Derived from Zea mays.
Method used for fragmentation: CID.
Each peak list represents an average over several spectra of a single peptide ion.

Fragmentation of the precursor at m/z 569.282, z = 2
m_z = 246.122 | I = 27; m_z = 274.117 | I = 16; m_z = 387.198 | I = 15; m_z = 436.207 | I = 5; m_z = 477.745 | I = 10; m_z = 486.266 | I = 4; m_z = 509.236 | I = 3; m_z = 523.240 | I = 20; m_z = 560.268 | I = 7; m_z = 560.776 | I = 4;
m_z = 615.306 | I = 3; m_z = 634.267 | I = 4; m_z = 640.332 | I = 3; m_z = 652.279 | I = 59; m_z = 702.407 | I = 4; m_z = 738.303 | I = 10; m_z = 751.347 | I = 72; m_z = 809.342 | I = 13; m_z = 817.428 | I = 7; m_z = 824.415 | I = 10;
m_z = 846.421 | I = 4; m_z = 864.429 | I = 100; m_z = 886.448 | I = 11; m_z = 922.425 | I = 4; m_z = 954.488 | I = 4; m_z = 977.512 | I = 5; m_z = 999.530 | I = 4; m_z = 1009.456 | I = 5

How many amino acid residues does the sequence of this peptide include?
Number of residues: 10.

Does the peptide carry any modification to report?
Yes. To report: carbamidomethylation on C1.

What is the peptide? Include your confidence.
C(cam)ILVESSSSR (99%)

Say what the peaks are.
436.207 y4
523.240 y5
652.279 y6
751.347 y7
864.429 y8
977.512 y9
274.117 b2
387.198 b3
486.266 b4
615.306 b5
634.267 y6-18
846.421 y8-18
246.122 a2
560.268 p-18^2+
560.776 p-18^2+ 13C

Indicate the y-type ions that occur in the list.
y4, y5, y6, y7, y8 and y9.

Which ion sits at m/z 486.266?
The ion observed at m/z 486.266 is b4. It represents the first 4 residues (CILV), charge 1+.

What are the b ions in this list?
b2, b3, b4 and b5.

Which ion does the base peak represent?
The peak at m/z 864.429 is y8: the last 8 residues (LVESSSSR), charge 1+.